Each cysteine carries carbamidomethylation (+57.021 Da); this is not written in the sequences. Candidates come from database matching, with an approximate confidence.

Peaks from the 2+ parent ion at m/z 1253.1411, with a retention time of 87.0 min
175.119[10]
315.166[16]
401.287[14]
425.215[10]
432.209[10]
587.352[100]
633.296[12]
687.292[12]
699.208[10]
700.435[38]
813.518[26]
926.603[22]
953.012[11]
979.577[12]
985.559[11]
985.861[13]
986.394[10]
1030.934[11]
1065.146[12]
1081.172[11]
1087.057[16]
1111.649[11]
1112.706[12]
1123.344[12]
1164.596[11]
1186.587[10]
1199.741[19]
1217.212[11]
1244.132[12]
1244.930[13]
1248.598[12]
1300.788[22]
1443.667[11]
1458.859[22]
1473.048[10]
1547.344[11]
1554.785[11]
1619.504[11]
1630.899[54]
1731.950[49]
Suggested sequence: AATAQDESTGDGTTSSVLLIGELLR (confidence 99%)
Elemental formula: C104H177N29O42 | Calculated mass: 2504.2606 Da | Precursor mass error: +2.8 ppm | Backbone bonds with an ion: 14 of 24 | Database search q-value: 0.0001 | Protein's organism: Toxoplasma gondii | Observed mass: 2504.268 Da | Stretches of unproven order: A1-A4, Q5-E7, G10-D11, G12-T13, S16-V17, G21-E22
Fragment ions:
175.119[10] [y1+]
315.166[16] [b4+]
401.287[14] [y3+]
425.215[10] [b5-H2O+]
432.209[10] [?]
587.352[100] [y5+]
633.296[12] [?]
687.292[12] [b7+]
699.208[10] [?]
700.435[38] [y6+]
813.518[26] [y7+]
926.603[22] [y8+]
953.012[11] [?]
979.577[12] [?]
985.559[11] [?]
985.861[13] [?]
986.394[10] [?]
1030.934[11] [?]
1065.146[12] [?]
1081.172[11] [?]
1087.057[16] [y21-H2O++]
1111.649[11] [?]
1112.706[12] [y10+]
1123.344[12] [?]
1164.596[11] [?]
1186.587[10] [?]
1199.741[19] [y11+]
1217.212[11] [?]
1244.132[12] [parent-H2O++]
1244.930[13] [?]
1248.598[12] [?]
1300.788[22] [y12+]
1443.667[11] [?]
1458.859[22] [y14+]
1473.048[10] [?]
1547.344[11] [?]
1554.785[11] [?]
1619.504[11] [?]
1630.899[54] [y16+]
1731.950[49] [y17+]

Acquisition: Sample organism: Toxoplasma gondii ME49. Sample conditions: extract: streptavidin enrichment of biotinylated proteins, in-gel tryptic digest. The peptides result from digestion with trypsin.